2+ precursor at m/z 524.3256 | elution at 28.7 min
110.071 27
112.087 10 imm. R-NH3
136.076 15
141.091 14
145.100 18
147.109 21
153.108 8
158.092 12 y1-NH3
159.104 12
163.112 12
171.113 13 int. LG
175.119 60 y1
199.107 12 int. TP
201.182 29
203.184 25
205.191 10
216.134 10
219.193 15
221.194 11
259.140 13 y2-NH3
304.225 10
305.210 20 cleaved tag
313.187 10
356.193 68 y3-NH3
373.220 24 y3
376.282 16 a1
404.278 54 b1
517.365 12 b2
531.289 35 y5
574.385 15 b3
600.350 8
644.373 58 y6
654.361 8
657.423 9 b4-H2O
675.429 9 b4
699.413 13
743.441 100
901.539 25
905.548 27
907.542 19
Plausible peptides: {"[+304.2054]-VLGTPTR": "high"}
Modifications: an iTRAQ 8-plex tag on the N-terminus
Molecular formula: C39[13C]7H82N13[15N]O13
Precursor error: -2.3 ppm
Cleavages seen: 5 of 6
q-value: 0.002
Observed mass: 1046.637 Da
Order not shown by the fragments: P5-T6

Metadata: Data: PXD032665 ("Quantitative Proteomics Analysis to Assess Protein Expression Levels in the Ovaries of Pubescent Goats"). The sample under study is from Capra hircus. Experimental condition: strain: Anhui white goat; material: ovary; itraq mix: prepubertal and pubertal ovaries. The proteins were cleaved with trypsin. Mass spectrometer used: Q Exactive HF.